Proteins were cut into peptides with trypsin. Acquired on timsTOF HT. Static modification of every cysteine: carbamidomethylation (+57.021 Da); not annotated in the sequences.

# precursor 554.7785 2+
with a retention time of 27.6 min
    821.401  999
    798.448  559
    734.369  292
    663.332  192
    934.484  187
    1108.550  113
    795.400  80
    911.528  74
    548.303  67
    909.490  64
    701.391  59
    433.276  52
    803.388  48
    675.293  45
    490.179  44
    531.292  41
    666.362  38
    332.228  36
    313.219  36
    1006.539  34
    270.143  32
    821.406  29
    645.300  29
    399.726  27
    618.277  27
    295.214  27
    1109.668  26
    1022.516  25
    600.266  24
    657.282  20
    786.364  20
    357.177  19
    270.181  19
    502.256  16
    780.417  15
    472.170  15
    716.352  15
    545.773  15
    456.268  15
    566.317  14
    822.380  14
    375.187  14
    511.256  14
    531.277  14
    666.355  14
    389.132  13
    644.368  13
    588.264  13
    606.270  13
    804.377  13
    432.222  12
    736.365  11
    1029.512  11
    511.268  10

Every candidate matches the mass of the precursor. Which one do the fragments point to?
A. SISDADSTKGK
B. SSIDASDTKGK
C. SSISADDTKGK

C fits best. Tally of matched b and y ions: 4 for A, 6 for B and 9 for C.

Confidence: 99%
Peak annotations: y_3 +KGK 332.228 | y_4 +T 433.276 | y_5 +D 548.303 | y_6 +D 663.332 | y_7 +A 734.369 | y_8 +S 821.401 | y_9 +I 934.484 | y_10++ +S 511.256 | b_4 375.187 | y_5-NH3 531.277 | y_7-H2O 716.352 | y_8-H2O 803.388 | y_8-NH3 804.377 | y_10-H2O++ 502.256 | b_3-H2O 270.143 | b_4-H2O 357.177 | p-H2O++ 545.773 | p 1108.550 | internal-SADD 389.132